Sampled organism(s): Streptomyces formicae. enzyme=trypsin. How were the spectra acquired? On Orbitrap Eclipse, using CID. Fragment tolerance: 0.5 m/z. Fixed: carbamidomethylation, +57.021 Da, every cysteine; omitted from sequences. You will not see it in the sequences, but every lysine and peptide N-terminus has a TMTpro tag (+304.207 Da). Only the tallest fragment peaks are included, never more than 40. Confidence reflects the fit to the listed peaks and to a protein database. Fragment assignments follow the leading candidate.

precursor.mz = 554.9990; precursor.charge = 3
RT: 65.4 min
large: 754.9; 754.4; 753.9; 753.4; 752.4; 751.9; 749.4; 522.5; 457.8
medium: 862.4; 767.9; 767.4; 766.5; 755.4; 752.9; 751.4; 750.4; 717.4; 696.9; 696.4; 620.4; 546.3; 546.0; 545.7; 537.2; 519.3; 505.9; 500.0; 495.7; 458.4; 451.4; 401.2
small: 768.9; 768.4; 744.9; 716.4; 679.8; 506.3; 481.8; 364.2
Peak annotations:
y4²⁺ 401.2
y5²⁺ 457.8
y6²⁺ 522.5
b2 620.4
b6²⁺ 696.4
b7²⁺ 744.9
b3 749.4
b3+i 750.4
b4 862.4
Candidate peptides:
1) WEELPKPR [0.99]
Mods: only the fixed ones; Elemental formula: C65[13C]14H125N15[15N]4O19; Intensity explained: 29%; Bonds covered: 5 of 7; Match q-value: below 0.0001; Precursor neutral mass: 1661.975 Da; Residues whose order the peaks leave open: W1-E2, P5-K6